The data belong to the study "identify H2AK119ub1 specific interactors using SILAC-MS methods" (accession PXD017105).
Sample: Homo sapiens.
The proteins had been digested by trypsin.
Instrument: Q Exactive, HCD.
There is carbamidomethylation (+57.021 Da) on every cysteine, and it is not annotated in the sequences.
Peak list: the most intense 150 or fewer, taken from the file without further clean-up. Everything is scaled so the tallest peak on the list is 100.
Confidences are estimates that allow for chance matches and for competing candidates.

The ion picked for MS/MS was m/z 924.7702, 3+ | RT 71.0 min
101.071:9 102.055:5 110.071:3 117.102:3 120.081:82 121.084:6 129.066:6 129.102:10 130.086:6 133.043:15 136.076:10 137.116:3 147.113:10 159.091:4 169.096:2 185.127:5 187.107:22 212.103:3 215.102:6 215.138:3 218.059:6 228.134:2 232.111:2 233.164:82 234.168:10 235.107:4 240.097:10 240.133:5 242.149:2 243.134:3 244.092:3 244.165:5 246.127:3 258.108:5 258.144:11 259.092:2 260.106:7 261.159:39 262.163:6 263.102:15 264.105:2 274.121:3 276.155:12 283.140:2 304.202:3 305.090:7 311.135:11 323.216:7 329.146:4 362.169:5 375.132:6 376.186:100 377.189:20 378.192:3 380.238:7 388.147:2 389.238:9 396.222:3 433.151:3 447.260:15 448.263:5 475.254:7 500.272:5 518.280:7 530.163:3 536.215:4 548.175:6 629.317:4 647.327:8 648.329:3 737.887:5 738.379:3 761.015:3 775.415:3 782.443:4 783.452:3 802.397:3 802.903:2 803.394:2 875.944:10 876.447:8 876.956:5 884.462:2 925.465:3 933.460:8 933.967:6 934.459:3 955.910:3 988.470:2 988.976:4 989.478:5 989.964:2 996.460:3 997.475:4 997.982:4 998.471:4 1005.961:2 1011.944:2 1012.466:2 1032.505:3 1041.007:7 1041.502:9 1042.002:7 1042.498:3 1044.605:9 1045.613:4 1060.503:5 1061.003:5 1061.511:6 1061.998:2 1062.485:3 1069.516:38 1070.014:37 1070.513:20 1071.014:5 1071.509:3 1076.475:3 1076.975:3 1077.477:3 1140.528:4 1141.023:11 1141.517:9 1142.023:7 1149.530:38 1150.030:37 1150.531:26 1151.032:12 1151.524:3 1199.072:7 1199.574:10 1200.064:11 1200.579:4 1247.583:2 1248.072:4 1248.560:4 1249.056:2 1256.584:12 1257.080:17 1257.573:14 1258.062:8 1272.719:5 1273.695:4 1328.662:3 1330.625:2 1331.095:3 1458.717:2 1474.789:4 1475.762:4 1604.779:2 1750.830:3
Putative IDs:
- LFDVCGSQDFESDLDRLKEEIEK (99%)
Molecular formula: C119H186N30O44S | Precursor error: -2.6 ppm | Intensity explained: 81% | Bond coverage: 17 of 22 | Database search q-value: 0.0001
Ion assignments:
101.071,imm(Q)
102.055,imm(E)
120.081,imm(F)
121.084,imm(F) 13C
129.102,y1-H2O
130.086,y1-NH3
133.043,imm(C(cam))
147.113,y1
187.107,internal-DV-CO
215.102,internal-DV
215.138,internal-EI-CO
218.059,internal-CG
232.111,internal-VC-CO
233.164,a2
234.168,a2 13C
235.107,internal-FD-CO
243.134,internal-EI
244.092,internal-QD
258.144,y2-H2O
259.092,internal-EE
260.106,internal-VC
261.159,b2
262.163,b2 13C
263.102,internal-FD
264.105,internal-FD 13C
276.155,y2
305.090,internal-CGS
362.169,internal-FDV
375.132,internal-DVC
376.186,b3
377.189,b3 13C
378.192,b3 13C2
388.147,internal-GSQD
389.238,y3
433.151,internal-CGSQ
447.260,a4
448.263,a4 13C
475.254,b4
500.272,y4-H2O
518.280,y4
629.317,y5-H2O
647.327,y5
648.329,y5 13C
737.887,y12²⁺
775.415,y6
875.944,y14²⁺
876.447,y14²⁺ 13C
876.956,y14²⁺ 13C2
933.460,y15²⁺
933.967,y15²⁺ 13C
988.470,y16-H2O²⁺
988.976,y16-NH3²⁺
989.478,y16-NH3²⁺ 13C
997.475,y16²⁺
997.982,y16²⁺ 13C
1041.007,y17²⁺
1041.502,y17²⁺ 13C
1042.002,y17²⁺ 13C2
1042.498,y17²⁺ 13C3
1044.605,y8
1045.613,y8 13C
1060.503,y18-H2O²⁺
1061.003,y18-H2O²⁺ 13C
1061.511,y18-H2O²⁺ 13C2
1069.516,y18²⁺
1070.014,y18²⁺ 13C
1070.513,y18²⁺ 13C2
1071.014,y18²⁺ 13C3
1140.528,y19-H2O²⁺
1141.023,y19-NH3²⁺
1141.517,y19-NH3²⁺ 13C
1142.023,y19-NH3²⁺ 13C2
1149.530,y19²⁺
1150.030,y19²⁺ 13C
1150.531,y19²⁺ 13C2
1151.032,y19²⁺ 13C3
1199.072,y20²⁺
1199.574,y20²⁺ 13C
1247.583,y21-H2O²⁺
1248.072,y21-NH3²⁺
1256.584,y21²⁺
1257.080,y21²⁺ 13C
1257.573,y21²⁺ 13C2
1272.719,y10
1474.789,y12